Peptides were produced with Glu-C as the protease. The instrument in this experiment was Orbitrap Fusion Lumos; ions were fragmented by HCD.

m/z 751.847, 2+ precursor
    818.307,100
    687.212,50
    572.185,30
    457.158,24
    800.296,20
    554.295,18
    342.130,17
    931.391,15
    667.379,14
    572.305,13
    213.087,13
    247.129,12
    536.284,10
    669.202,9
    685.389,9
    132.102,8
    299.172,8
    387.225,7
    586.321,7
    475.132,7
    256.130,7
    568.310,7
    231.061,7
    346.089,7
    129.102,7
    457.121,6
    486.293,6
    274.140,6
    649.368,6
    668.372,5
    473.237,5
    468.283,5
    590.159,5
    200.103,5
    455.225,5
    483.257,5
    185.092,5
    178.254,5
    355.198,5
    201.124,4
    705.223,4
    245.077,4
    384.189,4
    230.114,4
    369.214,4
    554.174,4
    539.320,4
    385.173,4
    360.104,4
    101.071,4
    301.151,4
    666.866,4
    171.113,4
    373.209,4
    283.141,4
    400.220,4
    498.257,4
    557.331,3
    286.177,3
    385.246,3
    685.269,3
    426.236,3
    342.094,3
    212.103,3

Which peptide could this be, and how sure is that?
  VAQTTALPDEDDDL, 99%

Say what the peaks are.
132.102 (y1) | 247.129 (y2) | 818.307 (y7) | 931.391 (y8) | 171.113 (b2) | 299.172 (b3) | 400.220 (b4) | 572.305 (b6) | 685.389 (b7) | 800.296 (y7-18) | 483.257 (b5-18) | 554.295 (b6-18) | 667.379 (b7-18) | 256.130 (internal TTA-18) | 274.140 (internal TTA) | 283.141 (internal AQT-18) | 286.177 (internal TAL) | 301.151 (internal AQT) | 342.094 (internal DED-18) | 342.130 (internal PDE) | 346.089 (internal DDD) | 360.104 (internal DED) | 387.225 (internal TTAL) | 457.158 (internal PDED) | 475.132 (internal DEDD) | 572.185 (internal PDEDD) | 687.212 (internal PDEDDD) | 101.071 (imm(Q))

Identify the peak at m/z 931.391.
Identity of m/z 931.391: y8 - the last 8 residues (LPDEDDDL), charge 1+.